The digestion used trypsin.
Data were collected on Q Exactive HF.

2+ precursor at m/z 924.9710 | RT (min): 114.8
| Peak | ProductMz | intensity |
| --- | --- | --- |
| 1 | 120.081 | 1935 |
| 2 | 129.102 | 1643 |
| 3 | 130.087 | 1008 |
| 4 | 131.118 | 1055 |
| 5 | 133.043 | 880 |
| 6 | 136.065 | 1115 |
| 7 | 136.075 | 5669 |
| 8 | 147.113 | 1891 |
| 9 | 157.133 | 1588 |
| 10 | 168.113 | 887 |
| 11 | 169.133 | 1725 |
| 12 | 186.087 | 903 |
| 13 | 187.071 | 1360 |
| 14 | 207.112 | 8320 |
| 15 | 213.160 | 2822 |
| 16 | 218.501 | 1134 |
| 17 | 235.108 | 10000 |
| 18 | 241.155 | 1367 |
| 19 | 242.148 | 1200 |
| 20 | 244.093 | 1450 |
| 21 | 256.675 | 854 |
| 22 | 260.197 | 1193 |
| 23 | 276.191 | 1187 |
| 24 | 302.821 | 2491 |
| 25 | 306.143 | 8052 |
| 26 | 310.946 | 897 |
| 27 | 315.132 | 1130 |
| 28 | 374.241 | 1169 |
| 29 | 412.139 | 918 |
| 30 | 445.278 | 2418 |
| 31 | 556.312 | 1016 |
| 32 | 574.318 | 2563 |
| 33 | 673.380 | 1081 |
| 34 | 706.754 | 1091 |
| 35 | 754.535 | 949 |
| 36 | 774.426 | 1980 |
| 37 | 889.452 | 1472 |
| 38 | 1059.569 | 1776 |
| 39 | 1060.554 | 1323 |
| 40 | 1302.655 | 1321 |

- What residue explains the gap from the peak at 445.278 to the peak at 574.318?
  The peaks are 129.040 apart, matching glutamate (E) with residue mass 129.043.

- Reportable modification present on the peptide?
  The answer is no.

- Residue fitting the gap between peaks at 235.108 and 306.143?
  The distance between the peaks is 71.035, which fits the residue mass of alanine (A), 71.037.

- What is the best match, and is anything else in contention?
  AYALQDQGLDTVEANLK
ID confidence: very high

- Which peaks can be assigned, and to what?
  y1 147.113, y2 260.197, y3 374.241, y4 445.278, y5 574.318, y6 673.380, y7 774.426, y8 889.452, y10 1059.569, y12 1302.655, b2 235.108, b3 306.143, y1-H2O 129.102, y1-NH3 130.087, y5-H2O 556.312, a2 207.112, int(QG) 186.087, int(LQ) 242.148, int(QD) 244.093, int(EAN) 315.132, Imm-Y 136.075